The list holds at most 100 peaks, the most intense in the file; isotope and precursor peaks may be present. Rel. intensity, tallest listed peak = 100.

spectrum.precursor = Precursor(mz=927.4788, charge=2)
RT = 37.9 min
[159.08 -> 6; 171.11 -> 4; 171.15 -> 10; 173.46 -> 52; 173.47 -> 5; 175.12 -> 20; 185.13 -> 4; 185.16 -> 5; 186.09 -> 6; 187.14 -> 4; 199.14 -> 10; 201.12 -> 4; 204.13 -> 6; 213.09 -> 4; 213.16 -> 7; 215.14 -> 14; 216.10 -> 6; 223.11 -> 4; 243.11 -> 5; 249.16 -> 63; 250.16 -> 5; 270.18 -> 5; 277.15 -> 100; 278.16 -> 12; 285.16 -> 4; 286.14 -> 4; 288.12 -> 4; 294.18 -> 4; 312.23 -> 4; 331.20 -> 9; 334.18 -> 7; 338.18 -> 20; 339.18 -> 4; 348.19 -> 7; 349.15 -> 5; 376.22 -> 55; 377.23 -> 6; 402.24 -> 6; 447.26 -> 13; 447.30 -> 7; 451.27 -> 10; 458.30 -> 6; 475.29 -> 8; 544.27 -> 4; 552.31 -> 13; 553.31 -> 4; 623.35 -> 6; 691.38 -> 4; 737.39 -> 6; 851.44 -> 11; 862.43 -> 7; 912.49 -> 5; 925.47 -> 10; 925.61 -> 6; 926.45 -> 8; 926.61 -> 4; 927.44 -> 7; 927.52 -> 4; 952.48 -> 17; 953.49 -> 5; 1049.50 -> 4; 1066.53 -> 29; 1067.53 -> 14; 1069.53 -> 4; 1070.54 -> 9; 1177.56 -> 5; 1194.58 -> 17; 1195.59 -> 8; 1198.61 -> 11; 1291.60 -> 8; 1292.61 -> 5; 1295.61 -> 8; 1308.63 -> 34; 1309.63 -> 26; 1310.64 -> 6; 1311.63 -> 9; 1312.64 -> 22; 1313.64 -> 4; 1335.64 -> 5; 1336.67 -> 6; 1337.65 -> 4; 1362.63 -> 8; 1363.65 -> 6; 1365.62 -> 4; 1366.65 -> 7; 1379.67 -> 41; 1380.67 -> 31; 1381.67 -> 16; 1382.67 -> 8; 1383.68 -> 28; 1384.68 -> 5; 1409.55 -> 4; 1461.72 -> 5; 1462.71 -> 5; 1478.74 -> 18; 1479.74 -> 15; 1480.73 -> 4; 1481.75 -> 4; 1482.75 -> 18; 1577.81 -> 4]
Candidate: YLVVANQNTNNATLYR, 99%
Mods: none; Calculated monoisotopic mass: 1852.9432 Da; Error: -0.1 ppm; Share of listed intensity explained: 67%; Bonds covered: 14 of 15; Precursor neutral mass: 1852.943 Da; Order not shown by the fragments: Y1-L2
Peak annotations: y1 175.12; y2 338.18; y3 451.27; y4 552.31; y5 623.35; y6 737.39; y7 851.44; y8 952.48; y9 1066.53; y10 1194.58; y11 1308.63; y12 1379.67; y13 1478.74; y14 1577.81; b2 277.15; b3 376.22; b4 475.29; y9-NH3 1049.50; y10-NH3 1177.56; y11-NH3 1291.60; y12-NH3 1362.63; a2 249.16; a4 447.30; internal VA 171.11; internal VV-CO 171.15; internal LV-CO 185.16; internal AN 186.09; internal TL-CO 187.14; internal VV 199.14; internal LV 213.16; internal TL 215.14; internal NT 216.10; internal NQ 243.11; internal VVA 270.18; internal VAN 285.16; internal LVV 312.23; a2 iso1 250.16; b2 iso1 278.16; y2 iso1 339.18; b3 iso1 377.23; y4 iso1 553.31; y8 iso1 953.49; y9 iso1 1067.53; y10 iso1 1195.59; y11-NH3 iso1 1292.61; y11 iso1 1309.63; y11 iso2 1310.64; y12 iso1 1380.67; y12 iso2 1381.67; y12 iso3 1382.67; y13 iso1 1479.74; y13 iso2 1480.73; y13 iso3 1481.75

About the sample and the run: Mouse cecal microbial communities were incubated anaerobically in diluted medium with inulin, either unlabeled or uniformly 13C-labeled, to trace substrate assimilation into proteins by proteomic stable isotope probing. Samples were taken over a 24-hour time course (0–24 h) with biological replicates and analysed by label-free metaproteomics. Proteolytic enzyme: trypsin. Instrument: Orbitrap Fusion; fragmentation: HCD.